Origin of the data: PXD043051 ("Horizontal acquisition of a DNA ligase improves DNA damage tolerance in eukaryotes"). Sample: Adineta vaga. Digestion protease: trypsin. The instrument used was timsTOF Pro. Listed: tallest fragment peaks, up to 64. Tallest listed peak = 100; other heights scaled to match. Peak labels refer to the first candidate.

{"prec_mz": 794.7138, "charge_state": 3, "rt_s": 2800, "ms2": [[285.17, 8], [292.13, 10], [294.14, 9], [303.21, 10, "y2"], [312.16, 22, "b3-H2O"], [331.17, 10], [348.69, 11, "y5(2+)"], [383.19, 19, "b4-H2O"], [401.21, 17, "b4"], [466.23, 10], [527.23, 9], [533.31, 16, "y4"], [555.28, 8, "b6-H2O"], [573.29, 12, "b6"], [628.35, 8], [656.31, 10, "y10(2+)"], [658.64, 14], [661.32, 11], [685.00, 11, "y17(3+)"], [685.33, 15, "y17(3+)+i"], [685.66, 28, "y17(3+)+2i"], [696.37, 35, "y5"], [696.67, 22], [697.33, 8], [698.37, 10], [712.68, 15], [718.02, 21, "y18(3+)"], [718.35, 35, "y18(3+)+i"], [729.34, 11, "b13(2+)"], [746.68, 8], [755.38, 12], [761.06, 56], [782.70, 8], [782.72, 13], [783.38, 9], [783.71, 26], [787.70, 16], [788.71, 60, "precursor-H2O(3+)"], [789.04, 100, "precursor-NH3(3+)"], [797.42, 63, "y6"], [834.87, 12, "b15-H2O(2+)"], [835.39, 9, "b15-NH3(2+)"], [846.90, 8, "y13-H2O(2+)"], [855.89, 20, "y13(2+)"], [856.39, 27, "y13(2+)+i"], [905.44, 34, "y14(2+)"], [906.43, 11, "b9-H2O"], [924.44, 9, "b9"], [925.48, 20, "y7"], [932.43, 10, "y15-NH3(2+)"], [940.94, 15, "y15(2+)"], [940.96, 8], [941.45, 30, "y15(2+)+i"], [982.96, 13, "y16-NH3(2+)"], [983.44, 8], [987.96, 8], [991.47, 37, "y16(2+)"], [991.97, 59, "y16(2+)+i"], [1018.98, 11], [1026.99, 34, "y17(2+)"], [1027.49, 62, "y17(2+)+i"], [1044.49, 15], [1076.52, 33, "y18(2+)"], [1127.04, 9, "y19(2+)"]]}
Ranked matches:
1) ETVATAVHDFEQEQTYTEKR (confidence 0.99)
Mods: none; Calculated mass: 2381.1135 Da; Precursor error: +2.5 ppm; Share of listed intensity explained: 74%; Order not shown by the fragments: H8-D9, E11-E13, T17-E18, K19-R20